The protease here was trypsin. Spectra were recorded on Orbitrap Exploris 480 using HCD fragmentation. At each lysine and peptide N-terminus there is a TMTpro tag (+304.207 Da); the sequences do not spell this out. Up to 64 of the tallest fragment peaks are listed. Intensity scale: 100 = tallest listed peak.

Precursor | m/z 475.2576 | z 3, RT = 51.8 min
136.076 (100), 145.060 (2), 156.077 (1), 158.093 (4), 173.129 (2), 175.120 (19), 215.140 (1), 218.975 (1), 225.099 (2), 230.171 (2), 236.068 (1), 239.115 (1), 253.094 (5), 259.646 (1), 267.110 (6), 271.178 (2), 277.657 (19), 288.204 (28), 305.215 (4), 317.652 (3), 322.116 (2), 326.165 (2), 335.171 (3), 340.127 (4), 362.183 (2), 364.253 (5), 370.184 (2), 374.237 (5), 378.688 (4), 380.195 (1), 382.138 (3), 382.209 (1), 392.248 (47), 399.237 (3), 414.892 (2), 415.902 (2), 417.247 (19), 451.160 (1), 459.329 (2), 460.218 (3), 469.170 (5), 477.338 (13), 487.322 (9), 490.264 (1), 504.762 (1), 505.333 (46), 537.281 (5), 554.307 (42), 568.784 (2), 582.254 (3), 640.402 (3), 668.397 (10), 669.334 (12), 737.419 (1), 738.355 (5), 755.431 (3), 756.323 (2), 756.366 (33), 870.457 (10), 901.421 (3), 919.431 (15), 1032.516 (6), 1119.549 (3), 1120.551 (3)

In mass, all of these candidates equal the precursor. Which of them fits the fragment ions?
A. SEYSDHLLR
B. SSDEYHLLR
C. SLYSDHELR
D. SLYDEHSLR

The answer is SLYSDHELR, option C. A count of matched b and y ions gives 5 for A, 5 for B, 18 for C and 11 for D.

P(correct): 99%
Fragment ions:
| m/z | ion |
|---|---|
| 136.08 | immonium Y |
| 158.09 | y1-NH3 |
| 175.12 | y1 |
| 225.10 | int(DH-CO) |
| 239.12 | int(HE-CO) |
| 253.09 | int(DH) |
| 267.11 | int(HE) |
| 271.18 | y2-NH3 |
| 277.66 | y4++ |
| 288.20 | y2 |
| 305.22 | cleaved tag |
| 322.12 | int(SDH-H2O) |
| 326.17 | y5-H2O++ |
| 335.17 | y5++ |
| 340.13 | int(SDH) |
| 362.18 | int(HEL-H2O) |
| 364.25 | a1 |
| 378.69 | y6++ |
| 380.20 | int(HEL) |
| 382.14 | int(DHE) |
| 392.25 | b1 |
| 399.24 | y3-H2O |
| 417.25 | y3 |
| 460.22 | y7++ |
| 469.17 | int(SDHE) |
| 477.34 | a2 |
| 487.32 | b2-H2O |
| 505.33 | b2 |
| 537.28 | y4-NH3 |
| 554.31 | y4 |
| 568.78 | b7++ |
| 640.40 | a3 |
| 668.40 | b3 |
| 669.33 | y5 |
| 737.42 | b4-H2O |
| 738.36 | y6-H2O |
| 755.43 | b4 |
| 756.37 | y6 |
| 870.46 | b5 |
| 901.42 | y7-H2O |
| 919.43 | y7 |
| 1032.52 | y8 |